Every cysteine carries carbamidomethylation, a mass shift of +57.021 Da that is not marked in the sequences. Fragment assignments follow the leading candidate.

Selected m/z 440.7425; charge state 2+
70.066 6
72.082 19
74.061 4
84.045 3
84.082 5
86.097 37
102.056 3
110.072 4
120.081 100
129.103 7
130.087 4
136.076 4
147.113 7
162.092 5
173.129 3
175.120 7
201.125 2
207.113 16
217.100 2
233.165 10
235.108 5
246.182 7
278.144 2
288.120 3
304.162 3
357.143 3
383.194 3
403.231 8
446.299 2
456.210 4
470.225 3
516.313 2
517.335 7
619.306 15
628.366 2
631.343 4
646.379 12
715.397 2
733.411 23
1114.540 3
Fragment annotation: immonium V (72.082); immonium E-H2O (84.045); immonium K-NH3 (84.082); immonium L/I (86.097); immonium E (102.056); immonium F (120.081); y1-H2O (129.103); y1-NH3 (130.087); y1 (147.113); internal SL-CO (173.129); internal SL (201.125); a2 (207.113); b2-H2O (217.100); b2 (235.108); y2 (246.182); internal SEA (288.120); y4 (446.299); y5 (517.335); y6-H2O (628.366); y6 (646.379); y7-H2O (715.397); y7 (733.411)
Candidate: FSEASLVK
Conf.: 0.99
Other possibilities: -
Chemical formula: C40H65N9O13
Monoisotopic mass: 879.4702 Da
Error: +0.3 ppm
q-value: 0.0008
From protein: DNA topoisomerase 1 (topA, A0ABD0BXG8)
Protein positions: 477-484
Organism: Enterobacter cloacae
Precursor neutral mass: 879.470 Da
Order taken from the database: S5-L6

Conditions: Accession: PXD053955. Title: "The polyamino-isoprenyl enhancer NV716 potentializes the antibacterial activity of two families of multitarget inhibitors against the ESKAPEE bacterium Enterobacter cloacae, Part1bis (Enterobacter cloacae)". This one is from Enterobacter cloacae. The sample: strain: ATCC 23355; material: cell lysate; extract: streptavidin enrichment of click-labelled proteins. Enzyme: trypsin. The measurements were made on Q Exactive Plus. Fragments with a clear isotope pattern were recalculated as singly charged ions.